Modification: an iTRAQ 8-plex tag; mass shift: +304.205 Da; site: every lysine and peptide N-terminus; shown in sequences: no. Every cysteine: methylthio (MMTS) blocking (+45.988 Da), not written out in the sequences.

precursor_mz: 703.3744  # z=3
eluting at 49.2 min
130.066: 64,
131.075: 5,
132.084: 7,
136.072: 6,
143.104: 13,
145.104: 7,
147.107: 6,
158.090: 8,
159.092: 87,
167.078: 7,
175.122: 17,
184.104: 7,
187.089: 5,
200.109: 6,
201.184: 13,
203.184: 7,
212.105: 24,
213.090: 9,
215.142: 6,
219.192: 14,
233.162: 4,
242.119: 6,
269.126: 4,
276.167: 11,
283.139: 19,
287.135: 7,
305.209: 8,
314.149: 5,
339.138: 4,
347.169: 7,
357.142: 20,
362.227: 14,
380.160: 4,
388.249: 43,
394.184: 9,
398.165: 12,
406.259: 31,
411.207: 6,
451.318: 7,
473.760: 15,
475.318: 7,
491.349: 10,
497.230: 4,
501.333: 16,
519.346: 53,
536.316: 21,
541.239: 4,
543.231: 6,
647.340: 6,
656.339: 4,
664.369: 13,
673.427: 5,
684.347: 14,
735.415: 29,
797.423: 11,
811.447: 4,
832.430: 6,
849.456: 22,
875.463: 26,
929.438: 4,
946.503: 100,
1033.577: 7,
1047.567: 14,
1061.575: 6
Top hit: TLPGSDWTPNAQFITR (confident)
PTMs: only the fixed ones; Elemental formula: C88[13C]7H146N25[15N]O28; Share of listed intensity explained: 60%; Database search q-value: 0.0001; From protein: Methionine--tRNA ligase, cytoplasmic (MARS1, P56192); Position in protein: 468-483; Organism: Homo sapiens; Precursor neutral mass: 2107.101 Da
Identified fragments: {"946.503": "y8", "159.092": "imm(W)", "519.346": "b2", "406.259": "b1", "735.415": "y6", "875.463": "b6", "212.105": "internal PN", "849.456": "y7", "536.316": "y4", "357.142": "internal PGSD", "283.139": "internal PNA", "175.122": "y1", "501.333": "b2-H2O", "473.760": "y8++", "1047.567": "y9", "664.369": "y5", "276.167": "y2", "491.349": "a2", "158.090": "y1-NH3", "347.169": "internal AQF", "832.430": "y7-NH3", "647.340": "y5-NH3", "1061.575": "b7", "673.427": "b4"}

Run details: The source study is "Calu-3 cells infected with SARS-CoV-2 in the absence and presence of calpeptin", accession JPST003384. The sample derives from Homo sapiens. Enzyme: trypsin. Spectrometer: TripleTOF 5600.